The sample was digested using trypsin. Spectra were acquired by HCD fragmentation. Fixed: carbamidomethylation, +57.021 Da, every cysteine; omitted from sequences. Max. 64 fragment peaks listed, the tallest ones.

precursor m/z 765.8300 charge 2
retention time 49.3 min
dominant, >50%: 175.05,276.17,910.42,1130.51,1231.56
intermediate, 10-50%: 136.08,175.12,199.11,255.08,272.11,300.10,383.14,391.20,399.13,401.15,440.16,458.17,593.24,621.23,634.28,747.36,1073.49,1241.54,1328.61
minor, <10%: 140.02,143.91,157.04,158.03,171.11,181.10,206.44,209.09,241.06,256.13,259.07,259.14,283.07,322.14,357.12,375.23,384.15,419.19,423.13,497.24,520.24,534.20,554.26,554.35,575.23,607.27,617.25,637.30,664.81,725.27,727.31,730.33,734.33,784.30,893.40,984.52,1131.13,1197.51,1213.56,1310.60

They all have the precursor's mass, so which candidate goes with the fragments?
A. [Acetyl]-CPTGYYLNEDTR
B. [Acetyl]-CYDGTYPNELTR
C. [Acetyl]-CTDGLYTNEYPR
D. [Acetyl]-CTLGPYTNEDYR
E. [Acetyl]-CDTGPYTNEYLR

Option A, [Acetyl]-CPTGYYLNEDTR. The b and y ions that match come to 17 for A, 4 for B, 3 for C, 4 for D and 3 for E.

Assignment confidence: firm, 99%
Peaks accounted for: imm. Y at 136.08, int. PT-CO at 171.11, a1+ at 175.05, y1+ at 175.12, int. PT-H2O at 181.10, int. PT at 199.11, int. PTG at 256.13, y2-NH3+ at 259.14, a2+ at 272.11, y2+ at 276.17, b2+ at 300.10, int. TGY at 322.14, b3-H2O+ at 383.14, int. GYY at 384.15, y3+ at 391.20, b3+ at 401.15, int. PTGY at 419.19, b4-H2O+ at 440.16, b4+ at 458.17, int. GYYL at 497.24, y4+ at 520.24, int. YYLN at 554.26, a5+ at 593.24, y10-H2O++ at 607.27, y5-NH3+ at 617.25, b5+ at 621.23, y5+ at 634.28, y11++ at 664.81, y6-NH3+ at 730.33, y6+ at 747.36, b6+ at 784.30, y7-NH3+ at 893.40, y7+ at 910.42, y8+ at 1073.49, y9+ at 1130.51, y10-H2O+ at 1213.56, y10+ at 1231.56, y11-H2O+ at 1310.60, y11+ at 1328.61